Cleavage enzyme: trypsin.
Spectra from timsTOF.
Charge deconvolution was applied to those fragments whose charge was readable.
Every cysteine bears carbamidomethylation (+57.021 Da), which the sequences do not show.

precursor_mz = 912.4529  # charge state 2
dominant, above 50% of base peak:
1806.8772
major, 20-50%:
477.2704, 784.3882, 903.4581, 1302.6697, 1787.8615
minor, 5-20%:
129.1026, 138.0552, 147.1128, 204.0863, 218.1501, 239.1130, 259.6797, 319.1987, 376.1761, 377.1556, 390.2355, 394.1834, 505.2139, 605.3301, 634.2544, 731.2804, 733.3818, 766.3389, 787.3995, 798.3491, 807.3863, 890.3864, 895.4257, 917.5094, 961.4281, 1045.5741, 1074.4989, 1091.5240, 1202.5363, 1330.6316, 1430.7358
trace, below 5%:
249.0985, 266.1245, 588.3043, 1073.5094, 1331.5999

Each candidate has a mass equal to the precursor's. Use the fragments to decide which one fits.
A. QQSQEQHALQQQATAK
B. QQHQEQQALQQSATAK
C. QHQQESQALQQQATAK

B, i.e. QQHQEQQALQQSATAK.

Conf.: 0.99
Peak assignments: y1-H2O 129.1026, y1 147.1128, y2 218.1501, b2-H2O 239.1130, internal QH 266.1245, y3 319.1987, b3-H2O 376.1761, b3-NH3 377.1556, y4 390.2355, b3 394.1834, y5 477.2704, b4-NH3 505.2139, y6-NH3 588.3043, y6 605.3301, b5-NH3 634.2544, y7 733.3818, y14++ 784.3882, b7-NH3 890.3864, precursor-H2O++ 903.4581, y9 917.5094, b8-NH3 961.4281, y10 1045.5741, b9-H2O 1073.5094, b9-NH3 1074.4989, b9 1091.5240, y12 1302.6697, b11-NH3 1330.6316, y13 1430.7358